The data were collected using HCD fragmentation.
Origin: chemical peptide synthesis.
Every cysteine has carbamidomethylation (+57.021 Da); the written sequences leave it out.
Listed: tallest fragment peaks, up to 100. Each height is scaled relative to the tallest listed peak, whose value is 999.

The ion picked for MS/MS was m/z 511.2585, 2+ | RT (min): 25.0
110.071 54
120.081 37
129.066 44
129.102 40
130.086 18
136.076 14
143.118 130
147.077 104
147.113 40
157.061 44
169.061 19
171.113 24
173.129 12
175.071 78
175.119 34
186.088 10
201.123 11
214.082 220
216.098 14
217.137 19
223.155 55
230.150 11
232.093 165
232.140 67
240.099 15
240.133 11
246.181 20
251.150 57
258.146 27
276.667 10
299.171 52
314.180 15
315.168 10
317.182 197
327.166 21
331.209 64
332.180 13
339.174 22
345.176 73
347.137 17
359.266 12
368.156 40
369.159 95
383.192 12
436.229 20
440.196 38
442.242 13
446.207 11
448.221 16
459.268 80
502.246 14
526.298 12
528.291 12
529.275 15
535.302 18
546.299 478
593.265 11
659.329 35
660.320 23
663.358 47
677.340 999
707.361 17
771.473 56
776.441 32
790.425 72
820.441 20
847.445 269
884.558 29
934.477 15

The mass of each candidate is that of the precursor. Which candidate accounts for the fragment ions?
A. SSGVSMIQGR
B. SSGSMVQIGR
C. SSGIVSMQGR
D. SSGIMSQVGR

SSGIMSQVGR, candidate D.

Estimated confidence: 99%
Identified fragments:
  677.34 y6
  546.30 y5
  847.45 y8
  214.08 b3-H2O
  317.18 a4
  232.09 b3
  143.12 internal-GI-CO
  147.08 a2
  459.27 y4
  175.07 b2
  345.18 b4
  790.43 y7
  232.14 y2
  331.21 y3
  157.06 b2-H2O
  659.33 y6-H2O
  175.12 y1
  258.15 internal-SGI
  171.11 internal-GI
  660.32 y6-NH3
  339.17 y6++
  327.17 b4-H2O
  347.14 internal-MSQ
  529.28 y5-NH3
  934.48 y9
  314.18 y3-NH3
  216.10 internal-SQ
  442.24 y4-NH3
  528.29 y5-H2O
  240.13 internal-SGI-H2O
  446.21 internal-MSQV
  315.17 internal-SQV